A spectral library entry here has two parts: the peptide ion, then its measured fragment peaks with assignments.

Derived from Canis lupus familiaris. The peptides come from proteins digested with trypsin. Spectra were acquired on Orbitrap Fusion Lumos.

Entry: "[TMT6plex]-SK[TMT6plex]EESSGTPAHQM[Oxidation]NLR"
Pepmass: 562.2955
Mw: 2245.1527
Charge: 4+
peaks:
  - [110.071, 45, "immonium H"]
  - [175.119, 28, "y(1)"]
  - [229.129, 5]
  - [230.170, 13, "cleaved tag"]
  - [306.156, 5, "PAH internal"]
  - [337.734, 6, "b(2)²⁺"]
  - [358.186, 9]
  - [372.184, 6]
  - [390.185, 7]
  - [402.252, 15]
  - [439.249, 6]
  - [443.720, 6]
  - [454.503, 6]
  - [459.749, 11]
  - [479.982, 6]
  - [485.283, 38, "y(4)-CH4SO"]
  - [496.299, 8]
  - [501.289, 6, "b(5)-H2O²⁺"]
  - [510.293, 12, "b(5)²⁺"]
  - [514.949, 7]
  - [523.947, 6, "b(11)³⁺"]
  - [527.272, 8]
  - [530.785, 9]
  - [539.811, 7]
  - [549.280, 10, "y(4)"]
  - [553.808, 20, "b(6)²⁺"]
  - [557.299, 6]
  - [613.342, 73, "y(5)-CH4SO"]
  - [623.341, 9]
  - [626.651, 8]
  - [632.336, 8]
  - [650.870, 6]
  - [659.358, 7]
  - [672.363, 9, "b(9)-H2O²⁺"]
  - [677.341, 15, "y(5)"]
  - [681.370, 15, "b(9)²⁺"]
  - [682.023, 6]
  - [694.877, 7]
  - [715.359, 6]
  - [716.389, 10]
  - [750.401, 50, "y(6)-CH4SO"]
  - [779.372, 6]
  - [814.401, 23, "y(6)"]
  - [821.439, 14, "y(7)-CH4SO"]
  - [880.425, 5]
  - [918.493, 14, "y(8)-CH4SO"]
  - [932.546, 12, "b(4)"]
  - [1082.573, 6]
  - [1123.082, 9]
  - [1135.634, 14, "a(7)"]
  - [1163.633, 69, "b(7)"]
  - [1220.655, 28]
  - [1236.686, 72, "a(8)"]
  - [1246.667, 41, "b(8)-H2O"]
  - [1264.679, 100, "b(8)"]
  - [1404.773, 17, "a(10)"]
  - [1414.761, 14, "b(10)-H2O"]
  - [1432.754, 5]
  - [1432.769, 84, "b(10)"]
  - [1586.850, 10]
  - [1697.894, 11, "b(12)"]
  - [1883.579, 5]
  - [2165.145, 22]
  - [2182.159, 16]
Assignment confidence: almost certain, 99%